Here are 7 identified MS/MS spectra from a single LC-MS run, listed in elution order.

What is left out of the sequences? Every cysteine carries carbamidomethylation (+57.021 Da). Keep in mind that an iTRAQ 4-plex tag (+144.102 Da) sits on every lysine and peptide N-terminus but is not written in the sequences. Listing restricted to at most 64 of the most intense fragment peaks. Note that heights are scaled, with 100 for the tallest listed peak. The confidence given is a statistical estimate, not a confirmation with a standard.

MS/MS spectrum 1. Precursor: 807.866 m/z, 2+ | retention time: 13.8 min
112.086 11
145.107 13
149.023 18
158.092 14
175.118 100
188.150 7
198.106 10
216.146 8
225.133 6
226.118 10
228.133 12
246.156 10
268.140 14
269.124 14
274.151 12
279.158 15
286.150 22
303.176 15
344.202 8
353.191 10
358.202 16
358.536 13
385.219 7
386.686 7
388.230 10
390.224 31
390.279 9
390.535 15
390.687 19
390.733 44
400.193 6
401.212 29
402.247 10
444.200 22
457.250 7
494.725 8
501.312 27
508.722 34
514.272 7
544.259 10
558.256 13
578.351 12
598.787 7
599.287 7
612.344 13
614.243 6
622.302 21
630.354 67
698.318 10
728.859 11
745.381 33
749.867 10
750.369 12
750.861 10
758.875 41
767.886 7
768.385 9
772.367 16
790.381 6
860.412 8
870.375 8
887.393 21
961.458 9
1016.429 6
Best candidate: EGS(ph)RTDDEVVQR (90%); alternatively EGSRT(ph)DDEVVQR (5%)
Elemental formula: C58[13C]3H104N20[15N]O28P; Cleavages seen: 9 of 11; Taxon: Homo sapiens; Observed mass: 1613.717 Da
Fragment ions, taking the likeliest candidate: y1 175.12 | y5 630.35 | p-H3PO4++ 758.88 | b8-H3PO4++ 508.72 | y6 745.38 | y4 501.31 | b7-H3PO4++ 444.20 | y2-NH3 286.15 | y11-H3PO4++ 622.30 | b7-H3PO4 887.39 | b6-H3PO4 772.37 | y2 303.18 | y1-NH3 158.09 | b9-H3PO4++ 558.26 | y5-H2O 612.34 | cleaved tag 145.11 | internal-VQ 228.13 | b1 274.15 | Imm-R-NH3 112.09 | a1 246.16 | y3 402.25 | y8 961.46 | y7 860.41 | y3-NH3 385.22 | b6-H3PO4++ 386.69 | b3-H3PO4 400.19 | b8-H3PO4 1016.43

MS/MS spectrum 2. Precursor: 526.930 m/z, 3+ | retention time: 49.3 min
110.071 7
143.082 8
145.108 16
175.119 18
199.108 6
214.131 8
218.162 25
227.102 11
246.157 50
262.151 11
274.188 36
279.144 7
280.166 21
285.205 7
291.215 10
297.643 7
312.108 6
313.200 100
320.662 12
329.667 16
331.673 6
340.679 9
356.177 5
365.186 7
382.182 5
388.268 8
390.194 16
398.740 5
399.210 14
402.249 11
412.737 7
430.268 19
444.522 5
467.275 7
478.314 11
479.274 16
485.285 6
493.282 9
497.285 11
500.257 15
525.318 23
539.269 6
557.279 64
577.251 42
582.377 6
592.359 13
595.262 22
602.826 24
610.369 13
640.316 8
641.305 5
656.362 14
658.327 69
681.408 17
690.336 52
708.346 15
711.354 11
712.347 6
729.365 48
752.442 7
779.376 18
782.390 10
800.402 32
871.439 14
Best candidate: S(ph)VPSIAAATGTHSR (99%)
Elemental formula: C60[13C]3H108N20[15N]O24P; Cleavages seen: 11 of 13; Taxon: Homo sapiens; Observed mass: 1577.768 Da
Fragment ions: b2-H3PO4 313.20 | y6 658.33 | y5 557.28 | b5-H2O 690.34 | y7 729.37 | b4-H2O 577.25 | y8 800.40 | b4 595.26 | b6 779.38 | y1 175.12 | b6-H3PO4 681.41 | cleaved tag 145.11 | y6++ 329.67 | y4 500.26 | b5 708.35 | y9 871.44 | y3 399.21 | b5-H3PO4 610.37 | y6-H2O++ 320.66 | b4-H3PO4 497.29 | y7-H2O 711.35 | y2 262.15 | y8-H2O 782.39 | internal-AA 143.08 | y6-H2O 640.32 | y7++ 365.19 | y5++ 279.14 | Imm-H 110.07 | b7-H3PO4 752.44 | b1 312.11 | y5-H2O 539.27 | y7-H2O iso1 712.35 | y6-NH3 641.31 | y3-NH3 382.18 | y7-H2O++ 356.18

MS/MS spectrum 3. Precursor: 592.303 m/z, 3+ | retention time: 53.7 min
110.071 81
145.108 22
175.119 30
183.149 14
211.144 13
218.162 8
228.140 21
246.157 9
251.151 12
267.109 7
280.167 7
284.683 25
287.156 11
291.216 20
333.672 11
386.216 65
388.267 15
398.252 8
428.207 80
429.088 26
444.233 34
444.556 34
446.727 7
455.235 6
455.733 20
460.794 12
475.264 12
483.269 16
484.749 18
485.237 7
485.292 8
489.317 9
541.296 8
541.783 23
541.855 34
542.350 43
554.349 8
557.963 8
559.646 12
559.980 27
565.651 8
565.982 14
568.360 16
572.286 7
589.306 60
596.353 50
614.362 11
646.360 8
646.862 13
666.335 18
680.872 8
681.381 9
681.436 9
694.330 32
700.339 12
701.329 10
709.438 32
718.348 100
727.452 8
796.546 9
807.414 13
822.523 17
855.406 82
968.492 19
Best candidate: TAS(ph)PIILHENNVSR (98%)
Elemental formula: C70[13C]3H124N22[15N]O26P; Cleavages seen: 9 of 13; Taxon: Homo sapiens; Observed mass: 1773.887 Da
Fragment ions: y6 718.35 | y7 855.41 | Imm-H 110.07 | y7++ 428.21 | b3-H3PO4 386.22 | y5 589.31 | b5-H3PO4 596.35 | b6-H3PO4 709.44 | b5 694.33 | y1 175.12 | cleaved tag 145.11 | y8 968.49 | a5 666.34 | y8++ 484.75 | b7-H3PO4 822.52 | b4-H3PO4 483.27 | internal-PI-CO 183.15 | y11++ iso1 646.86 | b6 807.41 | internal-PI 211.14 | y4 475.26 | y6-H2O 700.34 | p-H3PO4+++ 559.65 | internal-LH 251.15 | y6-NH3 701.33 | y12-H3PO4++ iso1 681.38 | b1 246.16 | y11++ 646.36 | a1 218.16 | y9++ 541.30 | y12-H3PO4++ 680.87 | internal-HE 267.11

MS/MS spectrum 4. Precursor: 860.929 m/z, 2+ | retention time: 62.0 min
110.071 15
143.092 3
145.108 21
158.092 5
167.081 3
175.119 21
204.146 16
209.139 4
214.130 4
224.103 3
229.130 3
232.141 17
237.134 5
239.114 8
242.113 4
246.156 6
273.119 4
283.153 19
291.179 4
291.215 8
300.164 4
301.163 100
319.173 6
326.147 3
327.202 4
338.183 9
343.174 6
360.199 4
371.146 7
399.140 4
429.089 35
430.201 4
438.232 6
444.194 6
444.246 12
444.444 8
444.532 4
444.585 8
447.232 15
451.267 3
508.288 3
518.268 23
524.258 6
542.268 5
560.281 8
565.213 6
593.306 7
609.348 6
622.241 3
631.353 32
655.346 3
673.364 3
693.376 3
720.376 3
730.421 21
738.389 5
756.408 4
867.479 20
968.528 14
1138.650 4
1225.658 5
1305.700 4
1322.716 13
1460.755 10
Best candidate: SS(ph)PSGITHVIASNAR (98%)
Elemental formula: C66[13C]3H118N22[15N]O26P; Cleavages seen: 12 of 14; Taxon: Homo sapiens; Observed mass: 1719.843 Da
Fragment ions: b2-H3PO4 301.16 | y6 631.35 | y5 518.27 | y7 730.42 | cleaved tag 145.11 | y1 175.12 | y8 867.48 | b1 232.14 | a1 204.15 | y4 447.23 | Imm-H 110.07 | y9 968.53 | y13 1322.72 | internal-THV 338.18 | internal-TH 239.11 | internal-PSGITH 593.31 | a2 371.15 | y2 246.16 | b4-H2O 565.21 | y3-NH3 343.17 | b5-H3PO4 542.27 | y1-NH3 158.09 | internal-HV 237.13 | y12 1225.66 | internal-HV-CO 209.14 | internal-PSG 242.11 | y4-NH3 430.20 | b2 399.14 | internal-ASN 273.12 | y13-NH3 1305.70 | b7-H3PO4 756.41 | y3 360.20 | internal-ITHV 451.27 | internal-PSG-H2O 224.10 | b5-H2O 622.24 | y2-NH3 229.13

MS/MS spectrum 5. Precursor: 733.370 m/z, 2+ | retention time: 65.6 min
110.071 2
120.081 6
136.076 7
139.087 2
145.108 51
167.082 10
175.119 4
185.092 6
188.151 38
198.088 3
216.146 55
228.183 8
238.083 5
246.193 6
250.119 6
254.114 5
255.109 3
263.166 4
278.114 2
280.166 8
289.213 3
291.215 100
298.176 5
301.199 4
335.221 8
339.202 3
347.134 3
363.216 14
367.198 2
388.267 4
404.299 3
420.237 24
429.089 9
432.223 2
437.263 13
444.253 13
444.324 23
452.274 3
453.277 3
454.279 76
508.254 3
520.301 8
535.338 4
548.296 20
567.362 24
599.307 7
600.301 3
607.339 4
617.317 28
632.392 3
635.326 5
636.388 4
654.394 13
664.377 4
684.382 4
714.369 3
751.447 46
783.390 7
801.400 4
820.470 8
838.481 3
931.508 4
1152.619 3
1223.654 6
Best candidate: AFGQS(ph)PSLYK (99%)
Elemental formula: C59[13C]6H101N14[15N]2O20P; Cleavages seen: 9 of 9; Taxon: Homo sapiens; Observed mass: 1464.725 Da
Fragment ions: y1 291.22 | y2 454.28 | b1 216.15 | cleaved tag 145.11 | y5 751.45 | a1 188.15 | b5-H3PO4 617.32 | y3 567.36 | b3 420.24 | b4 548.30 | b2 363.22 | y4 654.39 | internal-PS-H2O 167.08 | a2 335.22 | y6-H3PO4 820.47 | internal-PSL-H2O 280.17 | a4 520.30 | Imm-Y 136.08 | internal-PS 185.09 | Imm-F 120.08 | internal-PSL 298.18 | b7-H3PO4 801.40 | p-H3PO4++ 684.38 | y4-H2O 636.39 | b6-H3PO4 714.37 | y9-H3PO4 1152.62

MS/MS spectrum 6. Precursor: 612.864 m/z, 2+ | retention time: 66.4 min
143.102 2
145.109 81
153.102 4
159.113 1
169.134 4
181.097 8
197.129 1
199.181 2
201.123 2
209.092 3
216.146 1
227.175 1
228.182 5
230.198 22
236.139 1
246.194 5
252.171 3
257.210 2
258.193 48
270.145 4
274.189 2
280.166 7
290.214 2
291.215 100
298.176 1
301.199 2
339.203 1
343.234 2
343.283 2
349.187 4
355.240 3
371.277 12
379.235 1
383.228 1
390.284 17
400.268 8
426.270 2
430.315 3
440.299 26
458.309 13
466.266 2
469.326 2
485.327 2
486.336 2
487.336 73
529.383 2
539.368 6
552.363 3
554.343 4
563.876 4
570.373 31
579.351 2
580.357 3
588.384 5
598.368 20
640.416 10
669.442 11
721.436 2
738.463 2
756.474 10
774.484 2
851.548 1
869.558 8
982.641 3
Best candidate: IISVT(ph)PVK (90%); alternatively IIS(ph)VTPVK (5%)
Elemental formula: C48[13C]6H98N11[15N]2O16P; Cleavages seen: 6 of 7; Taxon: Homo sapiens; Observed mass: 1223.713 Da
Fragment ions, taking the likeliest candidate: y1 291.22 | cleaved tag 145.11 | y3 487.34 | b1 258.19 | y4-H3PO4 570.37 | b3-H2O 440.30 | a1 230.20 | y2 390.28 | b3 458.31 | b2 371.28 | y5-H3PO4 669.44 | y6-H3PO4 756.47 | b5-H3PO4 640.42 | y7-H3PO4 869.56 | b4-H2O 539.37 | p-H3PO4++ 563.88 | internal-PV-CO 169.13 | a3 430.32 | y3-H2O 469.33 | a2 343.28 | internal-IS 201.12 | y1-NH3 274.19 | internal-PV 197.13

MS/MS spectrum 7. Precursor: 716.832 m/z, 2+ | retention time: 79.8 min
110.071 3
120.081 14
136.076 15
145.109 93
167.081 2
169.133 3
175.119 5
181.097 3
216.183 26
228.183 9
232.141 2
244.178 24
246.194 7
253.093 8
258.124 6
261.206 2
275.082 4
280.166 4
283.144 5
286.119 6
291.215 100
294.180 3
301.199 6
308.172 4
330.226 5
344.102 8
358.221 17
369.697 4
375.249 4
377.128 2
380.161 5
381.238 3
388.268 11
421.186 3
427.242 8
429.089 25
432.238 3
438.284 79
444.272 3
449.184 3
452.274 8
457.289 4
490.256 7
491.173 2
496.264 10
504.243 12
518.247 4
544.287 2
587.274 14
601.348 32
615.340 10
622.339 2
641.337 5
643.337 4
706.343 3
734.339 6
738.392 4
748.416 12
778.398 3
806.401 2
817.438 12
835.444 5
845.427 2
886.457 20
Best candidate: VNCS(ph)FYFK (99%)
Elemental formula: C58[13C]6H94N13[15N]2O18PS; Cleavages seen: 7 of 7; Observed mass: 1431.649 Da
Fragment ions: y1 291.22 | cleaved tag 145.11 | y2 438.28 | y3 601.35 | a1 216.18 | b1 244.18 | b2 358.22 | Imm-Y 136.08 | Imm-F 120.08 | b4-H3PO4 587.27 | y4 748.42 | y5-H3PO4 817.44 | a3 490.26 | b5-H3PO4 734.34 | a2 330.23 | internal-NC 275.08 | b3 518.25

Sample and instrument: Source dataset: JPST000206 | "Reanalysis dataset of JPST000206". organism=Homo sapiens. Quantitative phosphoproteomics comparing a metastatic clone of the colorectal cancer cell line HCT116 with its non-metastatic parent clone. Experimental condition: strain: HCT116; material: cells; extract: IMAC phosphopeptide enrichment; itraq mix: metastatic clone (116, 117) and non-metastatic parent clone (114, 115). enzyme=trypsin. Analysis was carried out on LTQ Orbitrap Velos.